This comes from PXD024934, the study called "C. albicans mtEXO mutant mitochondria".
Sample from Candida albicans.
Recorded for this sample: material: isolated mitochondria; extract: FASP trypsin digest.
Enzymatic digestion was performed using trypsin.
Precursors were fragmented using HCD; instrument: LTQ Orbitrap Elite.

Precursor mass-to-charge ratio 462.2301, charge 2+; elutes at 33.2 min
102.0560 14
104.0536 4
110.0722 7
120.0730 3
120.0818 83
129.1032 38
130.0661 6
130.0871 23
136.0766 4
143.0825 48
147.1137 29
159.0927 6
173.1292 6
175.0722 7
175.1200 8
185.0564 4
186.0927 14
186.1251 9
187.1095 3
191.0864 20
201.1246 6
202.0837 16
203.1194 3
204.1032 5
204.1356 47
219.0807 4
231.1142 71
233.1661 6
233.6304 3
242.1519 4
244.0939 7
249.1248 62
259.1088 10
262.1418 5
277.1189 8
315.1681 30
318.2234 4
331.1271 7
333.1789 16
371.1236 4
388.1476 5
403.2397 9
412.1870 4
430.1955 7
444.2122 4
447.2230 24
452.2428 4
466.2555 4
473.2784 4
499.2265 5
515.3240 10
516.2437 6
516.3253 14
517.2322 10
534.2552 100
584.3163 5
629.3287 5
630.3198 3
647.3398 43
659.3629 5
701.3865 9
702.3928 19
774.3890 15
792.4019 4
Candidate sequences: {"EFLSNEGK": "99%"}
Theoretical neutral mass: 922.4396 Da | Precursor mass error: +6.5 ppm | Explained intensity: 64% | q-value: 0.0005 | Organism: Candida albicans
Assignments:
102.0560 → a1
120.0818 → imm(F)
129.1032 → y1-H2O
130.0871 → y1-NH3
147.1137 → y1
173.1292 → internal LS-CO
186.1251 → y2-H2O
187.1095 → y2-NH3
201.1246 → internal LS
202.0837 → internal SN
204.1356 → y2
244.0939 → internal NE
249.1248 → a2
259.1088 → b2-H2O
277.1189 → b2
315.1681 → y3-H2O
331.1271 → internal SNE
333.1789 → y3
388.1476 → internal SNEG
430.1955 → y4-NH3
444.2122 → internal LSNE
447.2230 → y4
516.2437 → y5-H2O
517.2322 → y5-NH3
534.2552 → y5
629.3287 → y6-H2O
647.3398 → y6